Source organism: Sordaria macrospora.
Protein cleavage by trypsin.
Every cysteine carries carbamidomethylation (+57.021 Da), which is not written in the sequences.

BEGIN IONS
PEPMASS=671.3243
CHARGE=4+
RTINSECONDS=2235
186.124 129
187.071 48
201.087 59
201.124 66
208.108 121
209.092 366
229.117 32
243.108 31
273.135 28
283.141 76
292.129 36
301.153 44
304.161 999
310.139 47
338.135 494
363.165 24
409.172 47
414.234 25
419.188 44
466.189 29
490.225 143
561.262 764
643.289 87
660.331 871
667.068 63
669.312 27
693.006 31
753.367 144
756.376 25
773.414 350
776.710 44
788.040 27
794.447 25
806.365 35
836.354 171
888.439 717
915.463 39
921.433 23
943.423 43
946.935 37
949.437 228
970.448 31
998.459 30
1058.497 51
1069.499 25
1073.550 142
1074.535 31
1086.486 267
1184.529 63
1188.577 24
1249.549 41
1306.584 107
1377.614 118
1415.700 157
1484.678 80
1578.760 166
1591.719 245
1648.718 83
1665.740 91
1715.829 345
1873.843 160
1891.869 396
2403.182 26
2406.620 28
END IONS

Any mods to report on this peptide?
No, none to report.

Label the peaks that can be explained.
304.161: y2 +ER, 419.188: y3 +D, 490.225: y4 +A, 561.262: y5 +A, 660.331: y6 +V, 773.414: y7 +I, 888.439: y8 +D, 1073.550: y10 +GK, 1188.577: y11 +D, 1415.700: y14 +GAV, 1578.760: y15 +Y, 1715.829: y16 +H, 776.710: y22+++, 208.108: b2-H2O, 209.092: b2-NH3, 338.135: b3-NH3, 409.172: b4-NH3, 466.189: b5-NH3, 836.354: b8-H2O, 949.437: b9-H2O, 1086.486: b10-H2O, 1249.549: b11-H2O, 1306.584: b12-H2O, 1377.614: b13-H2O, 1591.719: b15-H2O, 1648.718: b16-H2O, 1891.869: b18-H2O, 667.068: prec-NH3++++, 186.124: GK internal, 187.071: GE internal, 201.087: EA internal, 201.124: DI-CO internal, 229.117: DI internal, 243.108: NQ internal, 292.129: YGA internal, 301.153: DGK internal, 414.234: GKDI internal

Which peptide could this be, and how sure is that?
1. QPEAGENQIHYGAVDGKDIVAADER (0.99)

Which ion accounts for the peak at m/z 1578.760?
The ion at m/z 1578.760 is y15, corresponding to the last 15 residues (YGAVDGKDIVAADER), charge 1+.

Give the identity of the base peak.
m/z 304.161 is identified as y2, representing the last 2 residues (ER), charge 1+.

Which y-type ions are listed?
y2, y3, y4, y5, y6, y7, y8, y10, y11, y14, y15, y16 and y22.